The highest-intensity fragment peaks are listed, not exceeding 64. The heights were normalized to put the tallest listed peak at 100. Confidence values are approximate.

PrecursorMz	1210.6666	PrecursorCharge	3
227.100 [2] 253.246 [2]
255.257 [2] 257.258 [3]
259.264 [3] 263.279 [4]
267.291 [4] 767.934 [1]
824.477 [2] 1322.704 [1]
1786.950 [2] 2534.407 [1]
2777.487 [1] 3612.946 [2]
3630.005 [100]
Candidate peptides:
1. (+304.21)-HIADLAGNPEVILPVPAFNVINGGSHAGNK(+304.21) [60%]
Neutral mass: 3628.978 Da
Explained peaks:
- y15, 1786.950
- y22, 2534.407
- b10, 1322.704
- b12++, 767.934
- b13++, 824.477
- precursor, 3630.005

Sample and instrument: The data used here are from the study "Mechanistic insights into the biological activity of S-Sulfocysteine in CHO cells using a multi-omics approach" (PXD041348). Organism of origin: Cricetulus griseus. The sample: run type: fraction series; strain: CHO-K1 GS; material: cells; extract: tryptic peptides, high pH reversed-phase fraction; fraction: fraction 4. Proteins were proteolysed with trypsin. Data acquired on timsTOF Pro.